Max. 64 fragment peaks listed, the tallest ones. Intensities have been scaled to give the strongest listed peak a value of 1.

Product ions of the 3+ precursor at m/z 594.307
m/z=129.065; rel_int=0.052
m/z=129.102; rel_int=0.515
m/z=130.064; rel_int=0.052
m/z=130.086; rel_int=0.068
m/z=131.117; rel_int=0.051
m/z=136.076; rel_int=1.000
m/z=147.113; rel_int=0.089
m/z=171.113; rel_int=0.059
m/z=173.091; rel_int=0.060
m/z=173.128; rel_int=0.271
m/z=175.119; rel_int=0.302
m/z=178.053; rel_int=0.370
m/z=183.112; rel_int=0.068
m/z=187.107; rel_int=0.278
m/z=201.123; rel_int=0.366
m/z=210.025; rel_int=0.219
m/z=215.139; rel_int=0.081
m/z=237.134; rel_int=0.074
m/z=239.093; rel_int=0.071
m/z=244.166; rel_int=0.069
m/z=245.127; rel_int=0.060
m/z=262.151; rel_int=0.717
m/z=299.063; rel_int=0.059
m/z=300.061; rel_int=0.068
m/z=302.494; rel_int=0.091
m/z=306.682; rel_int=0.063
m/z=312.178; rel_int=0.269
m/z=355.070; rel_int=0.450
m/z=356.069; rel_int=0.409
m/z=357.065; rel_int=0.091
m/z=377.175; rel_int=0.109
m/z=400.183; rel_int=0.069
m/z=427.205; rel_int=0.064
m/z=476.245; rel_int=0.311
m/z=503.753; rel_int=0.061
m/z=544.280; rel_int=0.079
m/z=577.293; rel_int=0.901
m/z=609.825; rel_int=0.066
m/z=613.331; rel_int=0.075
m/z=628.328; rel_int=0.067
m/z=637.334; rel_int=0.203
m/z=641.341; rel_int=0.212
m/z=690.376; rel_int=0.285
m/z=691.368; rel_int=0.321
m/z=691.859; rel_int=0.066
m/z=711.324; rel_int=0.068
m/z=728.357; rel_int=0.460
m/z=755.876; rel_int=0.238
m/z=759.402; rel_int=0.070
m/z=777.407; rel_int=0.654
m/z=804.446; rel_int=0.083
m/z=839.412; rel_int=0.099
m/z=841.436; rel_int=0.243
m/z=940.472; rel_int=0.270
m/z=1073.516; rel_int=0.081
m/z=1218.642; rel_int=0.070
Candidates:
- AEKNGIDIYSLTVDSR (high)
Modifications: none
Theoretical neutral mass: 1779.9003 Da
Explained intensity: 58%
Bond coverage: 11 of 15
Protein: Inter-alpha-trypsin inhibitor heavy chain H4 (ITIH4, Q14624)
Location: 28-43
Taxon: Homo sapiens
Precursor neutral mass: 1779.899 Da
Cleavage: one end was not made by the enzyme
Order not shown by the fragments: A1-G5
Peaks accounted for: 136.076 imm. Y | 577.293 y5 | 262.151 y2 | 777.407 y7 | 728.357 b7 | 201.123 int(SL) | 476.245 y4 | 175.119 y1 | 690.376 y6 | 173.128 int(SL-CO) | 940.472 y8 | 841.436 b8 | 641.341 y11²⁺ | 377.175 y3 | 215.139 int(LT) | 1073.516 b10-H2O | 613.331 b6 | 759.402 y7-H2O | 400.183 int(NGID) | 711.324 b7-NH3 | 183.112 int(SL-H2O) | 173.091 a2 | 245.127 y2-NH3 | 171.113 int(GI)

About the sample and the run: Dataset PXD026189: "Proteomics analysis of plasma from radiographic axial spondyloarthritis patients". Biological source: Homo sapiens. Conditions of this sample: material: depleted plasma; time: baseline; treatment: none (pre-treatment); clinical group: axial spondyloarthritis, responder. Digestion protease: trypsin. The instrument in this experiment was Q Exactive HF.